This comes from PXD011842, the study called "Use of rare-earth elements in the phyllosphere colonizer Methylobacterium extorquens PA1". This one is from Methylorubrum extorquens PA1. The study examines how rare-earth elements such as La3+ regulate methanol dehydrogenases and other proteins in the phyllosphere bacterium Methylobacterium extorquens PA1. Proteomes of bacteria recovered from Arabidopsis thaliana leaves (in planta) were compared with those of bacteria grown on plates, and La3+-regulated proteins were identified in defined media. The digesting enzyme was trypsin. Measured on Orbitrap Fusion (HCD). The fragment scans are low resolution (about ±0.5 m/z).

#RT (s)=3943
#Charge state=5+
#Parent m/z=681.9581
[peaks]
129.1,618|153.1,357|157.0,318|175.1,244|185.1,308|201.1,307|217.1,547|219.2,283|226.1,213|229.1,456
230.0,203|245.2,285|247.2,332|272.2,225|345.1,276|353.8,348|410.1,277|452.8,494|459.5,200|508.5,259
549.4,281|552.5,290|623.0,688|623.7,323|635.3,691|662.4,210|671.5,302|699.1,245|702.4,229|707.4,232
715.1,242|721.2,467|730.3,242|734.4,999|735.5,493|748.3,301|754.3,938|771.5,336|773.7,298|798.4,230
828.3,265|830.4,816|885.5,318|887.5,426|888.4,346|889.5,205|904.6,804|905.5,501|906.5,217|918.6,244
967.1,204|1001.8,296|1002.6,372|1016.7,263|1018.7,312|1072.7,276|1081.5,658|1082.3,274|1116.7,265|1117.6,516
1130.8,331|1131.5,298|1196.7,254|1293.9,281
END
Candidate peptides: {"SGAGHPGAVPSPMVGTAYLRPSPDAKPFIEIGTK": 0.99}
Modifications: none
Monoisotopic mass: 3404.7551 Da
Precursor mass error: -0.3 ppm
Cleavages seen: 11 of 33
Taxon: Methylorubrum extorquens
Fragment ions:
- 153.1: y3++
- 904.6: y8
- 452.8: y8++
- 552.5: y10++
- 1081.5: y20++
- 721.2: y20+++
- 1130.8: y21++
- 754.3: y21+++
- 830.4: y23+++
- 410.1: b5
- 635.3: b8
- 734.4: b9
- 918.6: b11
- 508.5: b12++
- 623.7: b14++
- 730.3: b23+++
- 129.1: y1-H2O
- 245.2: a4 or b6-H2O++
- 735.5: b9 M+1
- 905.5: y8 M+1